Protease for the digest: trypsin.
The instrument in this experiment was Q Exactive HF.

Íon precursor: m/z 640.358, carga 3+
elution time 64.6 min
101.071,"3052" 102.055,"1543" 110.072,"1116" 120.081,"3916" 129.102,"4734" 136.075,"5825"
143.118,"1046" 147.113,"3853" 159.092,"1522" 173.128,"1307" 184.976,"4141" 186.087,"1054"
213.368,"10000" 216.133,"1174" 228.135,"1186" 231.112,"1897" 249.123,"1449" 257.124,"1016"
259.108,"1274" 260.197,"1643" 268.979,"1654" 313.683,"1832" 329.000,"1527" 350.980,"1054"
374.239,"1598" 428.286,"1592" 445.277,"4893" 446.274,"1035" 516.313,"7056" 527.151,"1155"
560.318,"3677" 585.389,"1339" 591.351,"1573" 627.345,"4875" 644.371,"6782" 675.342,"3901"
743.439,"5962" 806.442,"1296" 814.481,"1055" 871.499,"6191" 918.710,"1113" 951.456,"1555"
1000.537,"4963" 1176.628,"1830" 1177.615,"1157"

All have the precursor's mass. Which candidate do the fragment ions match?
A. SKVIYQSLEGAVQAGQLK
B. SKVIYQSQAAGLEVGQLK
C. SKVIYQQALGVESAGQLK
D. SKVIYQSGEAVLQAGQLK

Option A, SKVIYQSLEGAVQAGQLK. The matched b and y ions number 14 for A, 7 for B, 7 for C and 9 for D.

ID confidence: very high
Peak assignments: {"imm(Q)": 101.071, "imm(E)": 102.055, "y1-H2O+": 129.102, "imm(Y)": 136.075, "y1+": 147.113, "int. GQ": 186.087, "b2+": 216.133, "int. VQ": 228.135, "int. QAG": 257.124, "y2+": 260.197, "b4+": 428.286, "y4+": 445.277, "y5+": 516.313, "b5+": 591.351, "y6-NH3+": 627.345, "y6+": 644.371, "y7+": 743.439, "b7+": 806.442, "y8+": 814.481, "y9+": 871.499, "y10+": 1000.537, "b11+": 1176.628}